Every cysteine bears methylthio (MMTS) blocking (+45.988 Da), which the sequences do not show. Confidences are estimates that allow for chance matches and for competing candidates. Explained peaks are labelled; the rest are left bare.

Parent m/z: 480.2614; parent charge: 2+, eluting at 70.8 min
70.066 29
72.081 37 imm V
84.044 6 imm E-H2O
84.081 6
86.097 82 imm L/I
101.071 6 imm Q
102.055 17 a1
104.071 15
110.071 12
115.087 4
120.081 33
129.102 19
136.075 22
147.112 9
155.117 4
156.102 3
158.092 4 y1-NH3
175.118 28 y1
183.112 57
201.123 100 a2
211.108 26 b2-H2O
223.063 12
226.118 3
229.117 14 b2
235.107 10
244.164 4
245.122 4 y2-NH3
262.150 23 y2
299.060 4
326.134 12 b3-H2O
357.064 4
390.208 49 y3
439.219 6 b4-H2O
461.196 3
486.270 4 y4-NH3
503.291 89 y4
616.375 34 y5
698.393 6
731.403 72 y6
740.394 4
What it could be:
1. EVDLLQSR, probability 0.99
Modified residues: none; Monoisotopic mass: 958.5084 Da; Mass error: -0.1 ppm; Bonds covered: 6 of 7; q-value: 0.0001; From protein: TGF-beta-activated kinase 1 and MAP3K7-binding protein 3 (TAB3, Q8N5C8); Residues: 594-601; Taxon: Homo sapiens; Measured neutral mass: 958.508 Da

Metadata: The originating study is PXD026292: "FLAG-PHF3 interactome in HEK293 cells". The specimen is from Homo sapiens. Recorded for this sample: strain: HEK293T; material: cells (anti-FLAG immunoprecipitate); treatment: empty vector control; time: 48 h after transfection; extract: glycine eluate, trypsin digest. The sample was digested using trypsin. The instrument in this experiment was Q Exactive; ions were fragmented by HCD.